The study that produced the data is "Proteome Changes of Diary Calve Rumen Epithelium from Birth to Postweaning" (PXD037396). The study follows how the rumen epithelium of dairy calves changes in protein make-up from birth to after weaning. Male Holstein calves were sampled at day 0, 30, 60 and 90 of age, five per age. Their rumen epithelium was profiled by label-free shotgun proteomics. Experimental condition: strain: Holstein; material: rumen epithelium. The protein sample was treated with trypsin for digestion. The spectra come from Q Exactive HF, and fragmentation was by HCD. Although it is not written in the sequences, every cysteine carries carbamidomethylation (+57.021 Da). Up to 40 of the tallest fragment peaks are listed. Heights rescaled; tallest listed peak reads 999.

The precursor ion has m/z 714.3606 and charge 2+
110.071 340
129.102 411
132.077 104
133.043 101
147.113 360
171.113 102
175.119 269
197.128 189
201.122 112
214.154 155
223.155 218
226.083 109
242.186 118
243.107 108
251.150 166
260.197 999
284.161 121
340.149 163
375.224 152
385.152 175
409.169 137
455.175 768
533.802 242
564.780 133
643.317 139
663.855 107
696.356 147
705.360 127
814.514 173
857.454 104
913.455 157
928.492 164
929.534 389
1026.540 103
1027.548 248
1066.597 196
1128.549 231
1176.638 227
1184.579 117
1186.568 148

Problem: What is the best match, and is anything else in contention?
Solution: QLCLCVEQHLK, probability 0.99

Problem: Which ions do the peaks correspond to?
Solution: {"110.071": "imm H", "129.102": "y1-H2O", "133.043": "imm C(cam)", "147.113": "y1", "214.154": "a2", "242.186": "y2-H2O", "260.197": "y2", "385.152": "b3-NH3", "705.360": "precursor-H2O++", "913.455": "y7", "1026.540": "y8", "1186.568": "y9"}